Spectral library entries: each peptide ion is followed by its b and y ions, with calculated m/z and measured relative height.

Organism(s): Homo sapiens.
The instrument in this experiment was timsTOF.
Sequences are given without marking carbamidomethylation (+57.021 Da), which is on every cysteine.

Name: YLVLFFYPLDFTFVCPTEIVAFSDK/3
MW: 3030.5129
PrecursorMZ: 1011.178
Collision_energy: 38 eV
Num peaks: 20
277.155 59 b2
349.172 36 y3
376.223 53 b3
489.307 26 b4
496.240 67 y4
553.790 38 y10^2
567.277 25 y5
633.805 100 y11^2
636.376 55 b5
666.346 28 y6
779.430 42 y7
783.444 54 b6
946.507 21 b7
1043.514 36 y18^2
1106.573 43 y10
1156.644 32 b9
1266.604 59 y11
1272.114 57 y21^2
1328.656 81 y22^2
1418.740 19 b11

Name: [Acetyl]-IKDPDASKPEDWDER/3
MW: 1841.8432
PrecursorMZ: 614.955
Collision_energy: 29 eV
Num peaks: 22
284.197 29 b2
304.162 28 y2
399.224 50 b3
449.237 42 b8^2
473.699 29 y7^2
537.746 21 y8^2
605.268 12 y4
611.304 14 b5
616.781 25 y10^2
619.799 22 b11^2
674.294 32 y11^2
682.341 7 b6
720.295 39 y5
722.821 42 y12^2
769.373 11 b7
770.352 39 b13^2
780.334 100 y13^2
844.382 14 y14^2
849.337 27 y6
946.390 38 y7
1074.485 28 y8
1161.517 6 y9

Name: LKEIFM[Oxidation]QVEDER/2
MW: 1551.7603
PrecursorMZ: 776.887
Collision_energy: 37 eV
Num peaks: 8
242.186 100 b2
304.162 49 y2
371.229 70 b3
778.417 67 b6
1182.546 40 y9
1249.613 58 b10
1311.589 45 y10
1378.656 32 b11

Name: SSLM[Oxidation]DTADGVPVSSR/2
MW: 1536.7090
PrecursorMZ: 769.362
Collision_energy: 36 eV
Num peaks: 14
262.151 86 y2
349.183 57 y3
435.191 100 b4
545.304 95 y5
651.265 44 b6
701.394 28 y7
816.421 53 y8
837.329 33 b8
887.458 41 y9
894.351 29 b9
988.506 45 y10
993.419 35 b10
1103.533 47 y11
1189.541 46 b12